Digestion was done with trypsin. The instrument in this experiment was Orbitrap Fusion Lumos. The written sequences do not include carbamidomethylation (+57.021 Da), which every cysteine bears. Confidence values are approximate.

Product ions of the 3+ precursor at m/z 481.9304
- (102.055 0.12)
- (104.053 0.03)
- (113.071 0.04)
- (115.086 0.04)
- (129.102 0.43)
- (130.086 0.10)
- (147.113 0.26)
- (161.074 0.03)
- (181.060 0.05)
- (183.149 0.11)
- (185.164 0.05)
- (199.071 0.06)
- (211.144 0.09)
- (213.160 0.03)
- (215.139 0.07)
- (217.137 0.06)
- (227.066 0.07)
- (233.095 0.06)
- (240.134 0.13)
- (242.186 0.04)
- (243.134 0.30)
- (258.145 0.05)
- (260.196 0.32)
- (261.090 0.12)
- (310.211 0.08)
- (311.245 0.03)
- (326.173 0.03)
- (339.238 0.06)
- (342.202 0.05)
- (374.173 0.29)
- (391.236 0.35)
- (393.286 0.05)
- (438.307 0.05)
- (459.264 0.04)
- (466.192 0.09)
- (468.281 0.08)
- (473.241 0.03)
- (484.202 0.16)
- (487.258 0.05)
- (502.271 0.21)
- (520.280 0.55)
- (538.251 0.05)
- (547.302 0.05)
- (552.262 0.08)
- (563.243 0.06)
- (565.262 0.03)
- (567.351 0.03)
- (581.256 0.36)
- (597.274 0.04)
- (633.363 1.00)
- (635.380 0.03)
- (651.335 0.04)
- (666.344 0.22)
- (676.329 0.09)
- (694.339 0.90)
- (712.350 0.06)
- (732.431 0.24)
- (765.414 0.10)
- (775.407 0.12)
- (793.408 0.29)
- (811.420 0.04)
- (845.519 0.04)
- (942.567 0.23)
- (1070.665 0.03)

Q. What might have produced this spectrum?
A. EDEKPLVLEMLK (very high)

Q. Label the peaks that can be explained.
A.
  633.36 y5
  694.34 b6-H2O
  520.28 y4
  129.10 y1-H2O
  581.26 b5-H2O
  391.24 y3
  260.20 y2
  243.13 int(LE)
  374.17 int(LEM)
  793.41 b7-H2O
  147.11 y1
  732.43 y6
  942.57 y8
  502.27 y4-H2O
  484.20 b4-H2O
  240.13 int(EK-H2O)
  261.09 int(EM)
  102.06 a1
  183.15 int(PL-CO)
  130.09 y1-NH3
  211.14 int(PL)
  310.21 int(PLV)
  468.28 int(EKPL)
  215.14 int(LE-CO)
  227.07 b2-H2O
  712.35 b6
  233.10 int(EM-CO)
  339.24 int(KPL)
  342.20 int(VLE)
  258.15 int(EK)
  185.16 int(LV-CO)
  487.26 int(LEML)
  438.31 int(KPLV)
  811.42 b7
  242.19 y2-H2O
  845.52 y7
  213.16 int(LV)
  104.05 imm(M)
  1070.67 y9
  473.24 int(VLEM)

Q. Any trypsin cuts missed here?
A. No, none.

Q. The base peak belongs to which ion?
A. The peak at m/z 633.363 is y5: the last 5 residues (LEMLK), charge 1+.